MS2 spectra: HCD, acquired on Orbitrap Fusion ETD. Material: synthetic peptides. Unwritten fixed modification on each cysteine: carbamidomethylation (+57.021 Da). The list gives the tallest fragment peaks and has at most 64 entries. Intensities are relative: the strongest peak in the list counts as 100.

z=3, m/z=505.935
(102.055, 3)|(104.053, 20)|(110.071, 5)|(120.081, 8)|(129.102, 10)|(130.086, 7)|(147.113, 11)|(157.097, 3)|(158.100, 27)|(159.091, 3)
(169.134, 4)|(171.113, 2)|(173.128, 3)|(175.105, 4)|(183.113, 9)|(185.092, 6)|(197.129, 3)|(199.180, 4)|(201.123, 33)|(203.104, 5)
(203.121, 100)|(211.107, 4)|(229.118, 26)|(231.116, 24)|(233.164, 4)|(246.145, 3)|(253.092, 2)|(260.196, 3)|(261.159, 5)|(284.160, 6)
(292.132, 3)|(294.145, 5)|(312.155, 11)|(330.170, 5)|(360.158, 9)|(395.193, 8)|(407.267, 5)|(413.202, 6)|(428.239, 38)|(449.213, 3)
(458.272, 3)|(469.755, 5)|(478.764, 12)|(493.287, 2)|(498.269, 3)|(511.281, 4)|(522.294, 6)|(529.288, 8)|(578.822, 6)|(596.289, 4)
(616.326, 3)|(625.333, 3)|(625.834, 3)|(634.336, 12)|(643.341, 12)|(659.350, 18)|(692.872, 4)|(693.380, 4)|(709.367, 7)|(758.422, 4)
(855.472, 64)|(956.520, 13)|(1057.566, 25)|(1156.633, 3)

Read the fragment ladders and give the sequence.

The precursor's neutral mass is 1514.783 Da, given m/z 505.935 and charge 3+.

y fragments, read from the C-terminus, starting with one water and one proton (19.018):
y1 147.113: +128.095 = K
y2 260.196: +113.083 = L/I
y3 407.267: +147.071 = F
y4 522.294: +115.027 = D
y5 659.350: +137.056 = H
y6 758.422: +99.072 = V
y7 855.472: +97.050 = P
y8 956.520: +101.048 = T
y9 1057.566: +101.046 = T
y10 1156.633: +99.067 = V
From the final y ion to the whole peptide (MH+): 359.16 = a stretch that the mass alone does not identify

b series, read from the N-terminus, starting from a proton (1.007):
b2 231.116: +230.109 = a gap that could be E + T, or M + V
b3 360.158: +129.042 = E

So far the sequence reads [gap 230.109]EVTTPVHDFLK, with masses in place of the unread parts. I and L are not distinguished.

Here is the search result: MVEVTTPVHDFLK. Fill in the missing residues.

230.109: MV, 230.109 by calculation
Total: 1514.780 Da calculated, 1514.783 Da from the precursor.

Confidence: near certain, 99%
Assignments: 203.121 (a2); 855.472 (y7); 428.239 (y7^2); 201.123 (int VT); 229.118 (int VE); 1057.566 (y9); 231.116 (b2); 104.053 (immonium M); 659.350 (y5); 956.520 (y8); 478.764 (y8^2); 634.336 (y11-H2O^2); 643.341 (y11^2); 147.113 (y1); 312.155 (int EVT-H2O); 129.102 (y1-H2O); 183.113 (int VT-H2O); 360.158 (b3); 120.081 (immonium F); 529.288 (y9^2); 709.367 (int PVHDFL); 130.086 (y1-NH3); 522.294 (y4); 578.822 (y10^2); 185.092 (int TT-H2O); 407.267 (y3); 110.071 (immonium H); 261.159 (int FL); 203.104 (int TT); 469.755 (y8-H2O^2); 330.170 (int EVT); 596.289 (int PVHDF); 693.380 (y12^2 isotope); 211.107 (int VE-H2O); 758.422 (y6); 233.164 (int FL-CO); 175.105 (int TT-CO); 692.872 (y12^2); 169.134 (int PV-CO); 449.213 (int PVHD); 1156.633 (y10); 260.196 (y2); 173.128 (int VT-CO); 197.129 (int PV); 102.055 (immonium E); 253.092 (int HD)